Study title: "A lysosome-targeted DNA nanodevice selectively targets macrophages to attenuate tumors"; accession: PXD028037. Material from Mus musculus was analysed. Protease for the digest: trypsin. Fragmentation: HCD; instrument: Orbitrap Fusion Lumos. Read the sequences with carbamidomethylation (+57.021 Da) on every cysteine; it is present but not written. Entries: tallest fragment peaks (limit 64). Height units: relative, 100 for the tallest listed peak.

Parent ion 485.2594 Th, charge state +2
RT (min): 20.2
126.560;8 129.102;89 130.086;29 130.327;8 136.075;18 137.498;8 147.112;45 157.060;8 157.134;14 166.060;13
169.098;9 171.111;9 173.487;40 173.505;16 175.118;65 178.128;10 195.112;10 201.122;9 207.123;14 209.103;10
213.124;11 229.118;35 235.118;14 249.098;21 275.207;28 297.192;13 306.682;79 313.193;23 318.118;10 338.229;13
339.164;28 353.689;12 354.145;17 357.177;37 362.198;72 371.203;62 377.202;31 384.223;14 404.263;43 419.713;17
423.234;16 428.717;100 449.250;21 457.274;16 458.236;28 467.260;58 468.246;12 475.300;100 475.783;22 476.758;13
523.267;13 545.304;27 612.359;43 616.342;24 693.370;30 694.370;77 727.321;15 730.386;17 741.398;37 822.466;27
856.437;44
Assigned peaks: 175.12 -> y1, 404.26 -> y3, 475.30 -> y4, 612.36 -> y5, 306.68 -> y5++, 741.40 -> y6, 371.20 -> y6++, 856.44 -> y7, 428.72 -> y7++, 229.12 -> b2, 362.20 -> y6-H2O++, 419.71 -> y7-H2O++, 201.12 -> a2, 209.10 -> internal HA
Proposed peptide: IDEHATKR 99%
Modified residues: none
Elemental formula: C40H68N14O14
Precursor error: +0.3 ppm
Share of listed intensity explained: 41%
Bond coverage: 6 of 7
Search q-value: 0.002
From protein: Protein disulfide-isomerase A4 (Pdia4, P08003)
Neutral mass: 968.504 Da
Specificity: one end was not made by the enzyme
Order not fixed by the main ion series: T6-K7